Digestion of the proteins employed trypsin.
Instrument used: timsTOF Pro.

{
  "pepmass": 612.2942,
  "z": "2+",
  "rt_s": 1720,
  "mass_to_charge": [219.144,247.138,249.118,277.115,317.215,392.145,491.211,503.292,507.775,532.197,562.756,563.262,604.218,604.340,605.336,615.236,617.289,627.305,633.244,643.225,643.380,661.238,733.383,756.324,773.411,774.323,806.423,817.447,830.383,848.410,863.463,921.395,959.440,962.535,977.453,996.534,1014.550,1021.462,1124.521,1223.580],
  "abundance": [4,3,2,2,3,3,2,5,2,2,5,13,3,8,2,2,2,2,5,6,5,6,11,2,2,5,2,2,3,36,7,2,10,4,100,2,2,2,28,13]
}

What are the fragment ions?
- 219.144: a2
- 247.138: b2
- 277.115: internal FE
- 317.215: y3
- 392.145: internal FED
- 491.211: b4
- 503.292: y4
- 532.197: internal DETW
- 562.756: y9++
- 604.340: y5
- 733.383: y6
- 848.410: y7
- 959.440: y8-H2O
- 977.453: y8
- 1124.521: y9
- 1223.580: p

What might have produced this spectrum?
VFEDETWIGK 99%

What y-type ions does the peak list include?
y3, y4, y5, y6, y7, y8 and y9.